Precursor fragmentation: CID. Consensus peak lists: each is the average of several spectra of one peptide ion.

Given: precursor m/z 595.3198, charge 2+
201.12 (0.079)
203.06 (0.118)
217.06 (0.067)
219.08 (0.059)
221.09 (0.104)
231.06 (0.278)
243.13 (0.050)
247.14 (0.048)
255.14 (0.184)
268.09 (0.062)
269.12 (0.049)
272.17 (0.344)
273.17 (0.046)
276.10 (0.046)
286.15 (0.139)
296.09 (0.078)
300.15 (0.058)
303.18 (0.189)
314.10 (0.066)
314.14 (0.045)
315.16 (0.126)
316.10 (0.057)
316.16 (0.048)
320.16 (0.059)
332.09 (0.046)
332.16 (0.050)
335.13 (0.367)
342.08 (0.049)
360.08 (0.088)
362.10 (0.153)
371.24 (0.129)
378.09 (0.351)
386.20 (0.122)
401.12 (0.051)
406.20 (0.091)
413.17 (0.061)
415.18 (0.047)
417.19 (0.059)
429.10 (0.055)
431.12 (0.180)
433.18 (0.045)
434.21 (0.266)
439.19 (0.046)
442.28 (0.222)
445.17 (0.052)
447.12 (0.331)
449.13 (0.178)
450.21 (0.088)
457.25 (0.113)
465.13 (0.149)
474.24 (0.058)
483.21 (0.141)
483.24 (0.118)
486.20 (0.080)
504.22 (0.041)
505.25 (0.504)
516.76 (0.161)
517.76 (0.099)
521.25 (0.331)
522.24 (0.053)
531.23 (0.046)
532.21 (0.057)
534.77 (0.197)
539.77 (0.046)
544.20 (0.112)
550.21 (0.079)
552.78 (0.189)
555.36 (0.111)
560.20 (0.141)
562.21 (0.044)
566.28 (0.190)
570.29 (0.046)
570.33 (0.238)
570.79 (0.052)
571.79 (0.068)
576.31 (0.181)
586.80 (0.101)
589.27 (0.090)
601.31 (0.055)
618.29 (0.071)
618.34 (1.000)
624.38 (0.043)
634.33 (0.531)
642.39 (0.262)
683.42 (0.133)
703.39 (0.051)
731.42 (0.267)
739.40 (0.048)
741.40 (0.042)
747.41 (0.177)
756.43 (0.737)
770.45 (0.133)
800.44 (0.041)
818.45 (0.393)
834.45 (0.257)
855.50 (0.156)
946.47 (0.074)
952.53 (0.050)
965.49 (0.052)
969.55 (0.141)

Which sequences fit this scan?
GYNVNSLAVPR
Chance of being right: 0.99

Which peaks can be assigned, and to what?
b2 (221.09); y2-NH3 (255.14); y2 (272.17); internal NSL (315.16); b3 (335.13); y3 (371.24); internal NSLA (386.20); y4 (442.28); b5-NH3 (531.23); y5 (555.36); parent-NH3++ (586.80); y6-H2O (624.38); y6 (642.39); y7-NH3 (739.40); y7 (756.43); y8 (855.50); y9-NH3 (952.53); y9 (969.55)

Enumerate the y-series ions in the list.
y2, y3, y4, y5, y6, y7, y8 and y9.

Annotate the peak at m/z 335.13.
The ion b3 accounts for m/z 335.13: the first 3 residues (GYN), charge 1+.

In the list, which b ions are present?
b2 and b3.